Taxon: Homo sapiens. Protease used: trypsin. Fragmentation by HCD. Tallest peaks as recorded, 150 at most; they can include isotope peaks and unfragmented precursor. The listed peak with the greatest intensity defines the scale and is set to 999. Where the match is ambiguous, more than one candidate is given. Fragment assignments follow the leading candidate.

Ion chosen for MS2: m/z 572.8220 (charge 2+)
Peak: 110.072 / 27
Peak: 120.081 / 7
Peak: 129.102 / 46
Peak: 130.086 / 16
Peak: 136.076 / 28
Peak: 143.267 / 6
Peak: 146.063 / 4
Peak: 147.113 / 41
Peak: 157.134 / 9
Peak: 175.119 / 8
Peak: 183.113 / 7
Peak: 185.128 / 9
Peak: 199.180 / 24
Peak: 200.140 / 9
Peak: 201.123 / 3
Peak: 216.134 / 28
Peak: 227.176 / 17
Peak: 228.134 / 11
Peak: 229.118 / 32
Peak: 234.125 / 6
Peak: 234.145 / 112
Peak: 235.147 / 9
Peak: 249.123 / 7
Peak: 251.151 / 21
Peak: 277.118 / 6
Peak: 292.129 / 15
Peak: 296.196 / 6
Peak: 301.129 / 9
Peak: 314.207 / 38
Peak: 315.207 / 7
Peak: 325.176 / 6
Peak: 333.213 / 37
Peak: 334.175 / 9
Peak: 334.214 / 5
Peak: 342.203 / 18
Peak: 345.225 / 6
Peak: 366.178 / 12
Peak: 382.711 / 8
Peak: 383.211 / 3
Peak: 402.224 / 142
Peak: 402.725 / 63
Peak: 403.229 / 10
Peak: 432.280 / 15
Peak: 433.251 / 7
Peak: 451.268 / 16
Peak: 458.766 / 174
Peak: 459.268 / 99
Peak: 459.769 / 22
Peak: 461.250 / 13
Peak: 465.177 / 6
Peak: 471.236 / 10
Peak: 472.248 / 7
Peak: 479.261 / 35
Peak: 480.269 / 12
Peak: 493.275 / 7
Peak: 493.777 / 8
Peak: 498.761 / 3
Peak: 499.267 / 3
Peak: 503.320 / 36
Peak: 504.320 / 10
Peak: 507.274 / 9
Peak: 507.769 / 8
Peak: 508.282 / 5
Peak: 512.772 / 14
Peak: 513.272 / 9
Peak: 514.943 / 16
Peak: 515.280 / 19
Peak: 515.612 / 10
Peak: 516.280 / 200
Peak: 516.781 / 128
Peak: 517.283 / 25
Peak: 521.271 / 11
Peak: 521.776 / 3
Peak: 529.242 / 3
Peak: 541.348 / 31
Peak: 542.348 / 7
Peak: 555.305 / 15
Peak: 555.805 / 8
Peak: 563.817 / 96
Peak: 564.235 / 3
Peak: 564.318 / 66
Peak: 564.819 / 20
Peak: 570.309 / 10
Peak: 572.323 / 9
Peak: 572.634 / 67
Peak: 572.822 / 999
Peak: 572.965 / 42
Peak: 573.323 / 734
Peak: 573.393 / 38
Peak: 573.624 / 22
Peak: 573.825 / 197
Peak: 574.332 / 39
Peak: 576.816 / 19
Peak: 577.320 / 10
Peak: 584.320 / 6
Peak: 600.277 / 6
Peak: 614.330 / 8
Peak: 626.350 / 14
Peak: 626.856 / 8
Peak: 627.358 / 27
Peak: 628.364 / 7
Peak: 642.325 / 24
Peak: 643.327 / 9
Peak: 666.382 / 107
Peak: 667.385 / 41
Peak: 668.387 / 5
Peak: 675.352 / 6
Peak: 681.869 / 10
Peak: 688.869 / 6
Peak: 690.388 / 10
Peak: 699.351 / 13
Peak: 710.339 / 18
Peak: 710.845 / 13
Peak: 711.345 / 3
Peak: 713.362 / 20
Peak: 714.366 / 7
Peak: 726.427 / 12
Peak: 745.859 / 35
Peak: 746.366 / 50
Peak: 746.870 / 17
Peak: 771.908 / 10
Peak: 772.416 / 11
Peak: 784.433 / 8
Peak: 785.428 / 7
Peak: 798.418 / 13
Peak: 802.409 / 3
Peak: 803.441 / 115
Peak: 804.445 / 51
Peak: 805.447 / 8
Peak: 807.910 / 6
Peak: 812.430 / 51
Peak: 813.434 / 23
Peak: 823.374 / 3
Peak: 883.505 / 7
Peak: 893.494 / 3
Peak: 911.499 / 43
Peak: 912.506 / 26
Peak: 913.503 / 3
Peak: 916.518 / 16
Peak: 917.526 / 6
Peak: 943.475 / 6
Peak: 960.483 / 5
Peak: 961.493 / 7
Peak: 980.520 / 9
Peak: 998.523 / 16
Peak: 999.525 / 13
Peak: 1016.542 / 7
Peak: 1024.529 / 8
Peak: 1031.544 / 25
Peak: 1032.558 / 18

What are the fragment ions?
147.11 y1+ +K; 234.15 y2+ +S; 333.21 y3+ +V; 432.28 y4+ +V; 503.32 y5+ +A; 666.38 y6+ +Y; 803.44 y7+ +H; 402.22 y7++; 916.52 y8+ +L; 458.77 y8++; 1031.54 y9+ +N(deam); 516.28 y9++; 229.12 b2+ +LN(deam); 342.20 b3+ +L; 479.26 b4+ +H; 642.33 b5+ +Y; 713.36 b6+ +A; 812.43 b7+ +V; 911.50 b8+ +V; 998.52 b9+ +S; 129.10 y1-H2O+; 130.09 y1-NH3+; 216.13 y2-H2O+; 507.27 y9-H2O++; 507.77 y9-NH3++; 325.18 b3-NH3+; 461.25 b4-H2O+; 893.49 b8-H2O+; 980.52 b9-H2O+; 201.12 a2+; 314.21 a3+; 451.27 a4+; 614.33 a5+; 784.43 a7+; 883.51 a8+; 563.82 precursor-H2O++; 572.82 precursor++; 251.15 int. LH; 301.13 int. HY; 334.18 int. YAV; 366.18 int. N(deam)LH; 471.24 int. HYAV; 529.24 int. N(deam)LHY; 110.07 imm. H; 136.08 imm. Y; 235.15 y2+ iso1; 334.21 y3+ iso1; 402.73 y7++ iso1; 403.23 y7++ iso2; 459.27 y8++ iso1; 459.77 y8++ iso2; 504.32 y5+ iso1; 516.78 y9++ iso1; 517.28 y9++ iso2; 564.32 precursor-H2O++ iso1; 564.82 precursor-H2O++ iso2; 573.32 precursor++ iso1; 573.83 precursor++ iso2; 574.33 precursor++ iso3; 643.33 b5+ iso1; 667.39 y6+ iso1; 668.39 y6+ iso2; 714.37 b6+ iso1; 804.45 y7+ iso1; 805.45 y7+ iso2; 813.43 b7+ iso1; 912.51 b8+ iso1; 913.50 b8+ iso2; 917.53 y8+ iso1; 999.53 b9+ iso1

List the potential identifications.
LN(deam)LHYAVVSK (very high)

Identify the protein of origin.
Glutamine--tRNA ligase (QARS1, P47897), residues 487 to 496.

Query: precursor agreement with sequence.
The error is +0.6 ppm, given a calculated m/z of 572.8217.

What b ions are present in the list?
b2, b3, b4, b5, b6, b7, b8 and b9.